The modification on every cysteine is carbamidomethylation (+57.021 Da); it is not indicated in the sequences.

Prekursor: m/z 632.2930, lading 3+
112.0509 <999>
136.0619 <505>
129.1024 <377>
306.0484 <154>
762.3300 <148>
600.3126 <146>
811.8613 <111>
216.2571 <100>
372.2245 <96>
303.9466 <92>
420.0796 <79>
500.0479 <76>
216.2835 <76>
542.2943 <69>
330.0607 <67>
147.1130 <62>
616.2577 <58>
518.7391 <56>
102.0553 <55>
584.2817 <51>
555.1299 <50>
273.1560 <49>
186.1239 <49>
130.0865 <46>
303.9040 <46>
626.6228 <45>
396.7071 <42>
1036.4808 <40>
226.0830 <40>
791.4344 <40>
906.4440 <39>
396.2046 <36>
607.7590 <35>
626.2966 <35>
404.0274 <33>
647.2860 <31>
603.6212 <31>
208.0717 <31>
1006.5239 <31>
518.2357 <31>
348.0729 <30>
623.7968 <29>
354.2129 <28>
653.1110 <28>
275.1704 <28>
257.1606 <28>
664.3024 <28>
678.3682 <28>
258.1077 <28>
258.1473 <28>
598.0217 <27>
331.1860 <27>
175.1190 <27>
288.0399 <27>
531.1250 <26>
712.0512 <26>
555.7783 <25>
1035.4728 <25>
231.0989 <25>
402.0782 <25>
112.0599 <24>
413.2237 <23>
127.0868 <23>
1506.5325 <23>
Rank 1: SGKVTEEEEDMKQEQK (confidence 0.99)
Monoisotopic mass: 1893.8626 Da | Share of listed intensity explained: 27% | Cleavages seen: 8 of 15 | Stretches of unproven order: S1-K3, T5-E6, M11-E14
Assignments:
  147.11 y1
  275.17 y2
  396.20 y6++
  906.44 y7
  1035.47 y8
  518.24 y8++
  647.29 y10++
  762.33 y12++
  811.86 y13++
  273.16 b3
  372.22 b4
  129.10 y1-H2O
  130.09 y1-NH3
  257.16 y2-H2O
  258.15 y2-NH3
  354.21 b4-H2O
  626.30 p-H2O+++
  626.62 p-NH3+++
  102.06 Imm-E

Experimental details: Material from Mus musculus was analysed. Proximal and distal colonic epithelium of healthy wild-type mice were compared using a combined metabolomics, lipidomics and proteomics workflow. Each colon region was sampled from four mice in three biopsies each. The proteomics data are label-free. Experimental condition: genotype: wild type; health: healthy. The sample was digested using trypsin. Instrument: Q Exactive HF-X; fragmentation: HCD.